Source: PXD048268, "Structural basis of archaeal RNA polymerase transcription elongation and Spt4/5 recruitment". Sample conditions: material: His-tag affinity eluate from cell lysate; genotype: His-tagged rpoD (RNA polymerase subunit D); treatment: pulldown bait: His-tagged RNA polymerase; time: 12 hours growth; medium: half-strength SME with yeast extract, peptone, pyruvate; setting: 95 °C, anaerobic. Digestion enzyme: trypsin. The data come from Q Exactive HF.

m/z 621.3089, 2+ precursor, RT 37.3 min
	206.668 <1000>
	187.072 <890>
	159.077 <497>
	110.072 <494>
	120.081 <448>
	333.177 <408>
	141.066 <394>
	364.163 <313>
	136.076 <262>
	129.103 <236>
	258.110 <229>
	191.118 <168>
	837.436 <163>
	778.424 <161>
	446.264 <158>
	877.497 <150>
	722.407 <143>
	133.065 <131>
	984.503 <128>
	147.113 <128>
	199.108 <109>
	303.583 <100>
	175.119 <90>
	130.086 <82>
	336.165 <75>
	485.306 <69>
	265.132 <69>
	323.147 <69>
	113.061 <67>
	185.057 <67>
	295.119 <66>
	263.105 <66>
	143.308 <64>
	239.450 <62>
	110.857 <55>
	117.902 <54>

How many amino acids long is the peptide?
A total of 11 residues.

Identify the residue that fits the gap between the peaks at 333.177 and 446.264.
Subtraction gives 113.087, which matches the residue mass of leucine or isoleucine (L/I) (113.084).

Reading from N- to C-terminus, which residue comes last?
Lysine, K.

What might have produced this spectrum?
GEAFDYLIGEK
Probability: 99%

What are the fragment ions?
120.081 is Imm-F | 129.103 is y1-H2O | 130.086 is y1-NH3 | 136.076 is Imm-Y | 147.113 is y1 | 159.077 is a2 | 187.072 is b2 | 258.110 is b3 | 263.105 is int(FD) | 333.177 is y3 | 446.264 is y4 | 722.407 is y6 | 837.436 is y7 | 984.503 is y8

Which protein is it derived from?
4-phosphopantoate--beta-alanine ligase (PF1387, Q8U142), residues 59 to 69; number of other genes with the same peptide: 1.

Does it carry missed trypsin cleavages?
Zero missed sites.

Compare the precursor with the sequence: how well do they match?
Calculated m/z 621.3061 implies an error of +4.6 ppm.

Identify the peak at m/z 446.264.
The peak at m/z 446.264 is the ion y4, which here means the last 4 residues (IGEK), charge 1+.